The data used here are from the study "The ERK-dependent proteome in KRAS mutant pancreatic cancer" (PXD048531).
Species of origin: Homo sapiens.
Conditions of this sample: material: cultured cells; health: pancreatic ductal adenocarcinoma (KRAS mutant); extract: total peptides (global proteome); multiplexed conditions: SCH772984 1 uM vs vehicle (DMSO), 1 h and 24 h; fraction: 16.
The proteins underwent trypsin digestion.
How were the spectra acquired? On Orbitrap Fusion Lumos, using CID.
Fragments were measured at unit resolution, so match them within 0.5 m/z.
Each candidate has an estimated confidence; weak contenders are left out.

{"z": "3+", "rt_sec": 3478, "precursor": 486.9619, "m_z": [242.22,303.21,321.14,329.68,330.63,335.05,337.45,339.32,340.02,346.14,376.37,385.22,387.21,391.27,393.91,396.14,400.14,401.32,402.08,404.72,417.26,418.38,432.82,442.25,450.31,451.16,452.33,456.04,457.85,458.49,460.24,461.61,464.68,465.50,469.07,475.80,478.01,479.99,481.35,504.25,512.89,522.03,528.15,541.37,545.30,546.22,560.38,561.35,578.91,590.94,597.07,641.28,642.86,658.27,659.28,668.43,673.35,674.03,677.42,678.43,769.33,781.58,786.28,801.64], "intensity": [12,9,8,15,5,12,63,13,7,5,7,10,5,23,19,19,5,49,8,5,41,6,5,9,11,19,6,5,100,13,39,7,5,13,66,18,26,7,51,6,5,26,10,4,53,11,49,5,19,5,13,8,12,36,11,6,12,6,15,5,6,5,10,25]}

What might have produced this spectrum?
[TMTpro]-ALALQLQNQR (near certain)

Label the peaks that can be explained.
| m/z | ion |
|---|---|
| 457.85 | b(6)(2+) |
| 337.45 | b(4)(2+) |
| 545.30 | y(4) |
| 481.35 | parent-18(3+) |
| 401.32 | b(5)(2+) |
| 560.38 | b(3) |
| 417.26 | y(3) |
| 658.27 | y(5) |
| 522.03 | b(7)(2+) |
| 801.64 | b(5) |
| 578.91 | b(8)(2+) |
| 393.91 | y(6)(2+) |
| 329.68 | y(5)(2+) |
| 642.86 | b(9)(2+) |
| 673.35 | b(4) |
| 450.31 | y(7)(2+) |
| 546.22 | y(4) isotope |
| 659.28 | y(5) isotope |
| 303.21 | y(2) |
| 376.37 | b(1) |
| 418.38 | y(3) isotope |
| 512.89 | b(7)-18(2+) |
| 561.35 | b(3) isotope |

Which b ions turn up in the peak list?
b1, b3, b4, b5, b6, b7, b8 and b9.